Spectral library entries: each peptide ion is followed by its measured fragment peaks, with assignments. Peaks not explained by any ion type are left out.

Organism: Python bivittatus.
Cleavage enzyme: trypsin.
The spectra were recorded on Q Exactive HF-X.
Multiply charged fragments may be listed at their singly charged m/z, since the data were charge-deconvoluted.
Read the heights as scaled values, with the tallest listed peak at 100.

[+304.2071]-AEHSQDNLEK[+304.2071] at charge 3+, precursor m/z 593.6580
<peaks>
110.072 <99%> = immonium H
198.088 <3%> = int. SQ-18
216.098 <10%> = int. SQ
225.099 <3%> = int. HS
230.077 <4%> = int. DN
267.109 <4%> = int. EH
305.215 <28%> = whole tag
331.125 <5%> = int. SQD
348.256 <5%> = a1
376.252 <22%> = b1
451.320 <85%> = y1
477.299 <7%> = a2
505.295 <86%> = b2
534.756 <6%> = b7-18^2
580.363 <82%> = y2
591.792 <3%> = b8-17^2
614.358 <30%> = a3
642.353 <100%> = b3
693.448 <30%> = y3
701.390 <17%> = a4
711.374 <32%> = b4-18
729.385 <53%> = b4
790.465 <4%> = y4-17
807.490 <22%> = y4
829.447 <9%> = a5
839.434 <24%> = b5-18
857.443 <18%> = b5
905.492 <6%> = y5-17
922.516 <16%> = y5
954.458 <14%> = b6-18
972.470 <68%> = b6
1033.540 <3%> = y6-17
1050.575 <3%> = y6
1058.518 <17%> = a7
1069.487 <19%> = b7-17
1086.512 <65%> = b7
1137.606 <6%> = y7
1171.602 <7%> = a8
1199.598 <14%> = b8
1274.667 <4%> = y8
1311.614 <5%> = b9-17
1328.638 <5%> = b9
</peaks>
Match confidence: 0.99

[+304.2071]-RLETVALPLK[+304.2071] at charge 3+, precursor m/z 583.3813
<peaks>
183.149 <17%> = int. LP-28
201.124 <2%> = int. TV
211.144 <6%> = int. LP
231.161 <2%> = b1^2
305.214 <11%> = whole tag
451.320 <60%> = y1
564.404 <30%> = y2
661.457 <84%> = y3
686.415 <3%> = b3-17
703.441 <8%> = b3
774.541 <5%> = y4
776.495 <5%> = a4
787.462 <10%> = b4-17
804.490 <11%> = b4
845.578 <2%> = y5
875.563 <23%> = a5
886.533 <3%> = b5-17
903.559 <30%> = b5
946.600 <34%> = a6
957.569 <9%> = b6-17
974.595 <100%> = b6
1059.685 <54%> = a7
1070.651 <3%> = b7-17
1087.680 <60%> = b7
1184.732 <8%> = b8
1269.821 <8%> = y9-18
1297.817 <7%> = b9
</peaks>
Match confidence: 0.99